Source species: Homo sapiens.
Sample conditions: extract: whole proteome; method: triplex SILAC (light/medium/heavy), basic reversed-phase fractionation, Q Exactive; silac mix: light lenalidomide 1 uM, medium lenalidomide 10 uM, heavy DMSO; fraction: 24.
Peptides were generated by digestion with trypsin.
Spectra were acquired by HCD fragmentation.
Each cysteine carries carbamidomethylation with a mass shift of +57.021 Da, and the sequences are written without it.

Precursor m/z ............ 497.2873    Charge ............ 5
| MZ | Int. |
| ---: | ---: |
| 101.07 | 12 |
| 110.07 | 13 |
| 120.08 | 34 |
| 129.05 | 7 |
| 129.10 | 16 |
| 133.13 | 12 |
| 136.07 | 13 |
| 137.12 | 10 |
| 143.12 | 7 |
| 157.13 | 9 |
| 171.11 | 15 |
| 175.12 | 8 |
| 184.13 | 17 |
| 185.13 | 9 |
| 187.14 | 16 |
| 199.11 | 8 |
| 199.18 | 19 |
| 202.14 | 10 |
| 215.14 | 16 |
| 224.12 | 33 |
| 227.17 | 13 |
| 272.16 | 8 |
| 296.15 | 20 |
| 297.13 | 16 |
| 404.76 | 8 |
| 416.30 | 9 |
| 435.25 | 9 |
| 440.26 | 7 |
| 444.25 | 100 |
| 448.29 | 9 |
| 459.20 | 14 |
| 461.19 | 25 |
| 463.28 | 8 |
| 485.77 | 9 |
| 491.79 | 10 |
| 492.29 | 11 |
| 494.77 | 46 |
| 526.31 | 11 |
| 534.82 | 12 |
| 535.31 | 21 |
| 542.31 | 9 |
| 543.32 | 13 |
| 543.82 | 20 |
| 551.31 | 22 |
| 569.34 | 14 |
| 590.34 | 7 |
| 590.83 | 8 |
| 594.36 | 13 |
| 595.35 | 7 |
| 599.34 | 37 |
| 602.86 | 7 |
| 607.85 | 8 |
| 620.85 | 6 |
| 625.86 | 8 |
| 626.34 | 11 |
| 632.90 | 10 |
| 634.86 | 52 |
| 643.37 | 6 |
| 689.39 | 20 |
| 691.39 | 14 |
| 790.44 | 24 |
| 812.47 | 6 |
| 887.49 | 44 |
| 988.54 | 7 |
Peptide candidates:
1. AKRPLM(ox)VLGSQALLTPTSADKLR (very high)
Modified residues: oxidation on M6 | Formula: C108H192N32O32S | Precursor mass error: -4.0 ppm | Bonds covered: 13 of 22 | Protein: 2-hydroxyacyl-CoA lyase 2 (ILVBL, A1L0T0) | Location: 283-305 | Protein's organism: Homo sapiens | Observed mass: 2481.400 Da | Order not shown by the fragments: A1-V7, S18-D20, K21-L22
Peak assignments: imm(Q) = 101.07 | int(LG-CO) = 143.12 | int(AL-CO) = 157.13 | int(LG) = 171.11 | y1 = 175.12 | int(AL) = 185.13 | int(LT-CO) = 187.14 | int(TP) = 199.11 | int(LL-CO) = 199.18 | int(LT) = 215.14 | int(LL) = 227.17 | y3 = 416.30 | y8-H2O++ = 435.25 | y8++ = 444.25 | b8++ = 463.28 | y9-H2O++ = 485.77 | b9++ = 491.79 | b9++ iso1 = 492.29 | y9++ = 494.77 | b10-H2O++ = 526.31 | b10++ = 535.31 | y10-H2O++ = 542.31 | y10++ = 551.31 | b11-H2O++ = 590.34 | b11-NH3++ = 590.83 | b11++ = 599.34 | y11++ = 607.85 | b12-H2O++ = 625.86 | b12-NH3++ = 626.34 | b12++ = 634.86 | y6 = 689.39 | y7 = 790.44 | b7 = 812.47 | y8 = 887.49 | y9 = 988.54